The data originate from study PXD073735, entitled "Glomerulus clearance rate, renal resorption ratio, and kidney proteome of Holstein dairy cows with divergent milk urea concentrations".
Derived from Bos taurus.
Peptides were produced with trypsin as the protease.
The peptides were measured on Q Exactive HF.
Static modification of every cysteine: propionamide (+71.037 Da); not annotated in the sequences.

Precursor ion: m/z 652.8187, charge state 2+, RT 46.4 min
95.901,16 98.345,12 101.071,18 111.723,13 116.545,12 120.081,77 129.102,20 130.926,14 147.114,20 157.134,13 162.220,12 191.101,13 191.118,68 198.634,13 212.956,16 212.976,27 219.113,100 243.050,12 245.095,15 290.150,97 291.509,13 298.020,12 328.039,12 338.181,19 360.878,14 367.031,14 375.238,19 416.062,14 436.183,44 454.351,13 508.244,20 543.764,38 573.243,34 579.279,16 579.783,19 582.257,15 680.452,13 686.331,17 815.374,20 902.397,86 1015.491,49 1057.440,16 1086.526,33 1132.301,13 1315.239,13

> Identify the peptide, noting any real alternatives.
FAALSELHCDK, 99%

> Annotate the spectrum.
147.11 y1
436.18 y3
573.24 y4
686.33 y5
815.37 y6
902.40 y7
1015.49 y8
508.24 y8²⁺
1086.53 y9
543.76 y9²⁺
579.28 y10²⁺
219.11 b2
290.15 b3
129.10 y1-H2O
191.12 a2
120.08 F immonium
579.78 y10²⁺ iso1

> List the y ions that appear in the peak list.
y1, y3, y4, y5, y6, y7, y8, y9 and y10.

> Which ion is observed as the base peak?
m/z 219.113 is labelled b2, which refers to the first 2 residues (FA), charge 1+.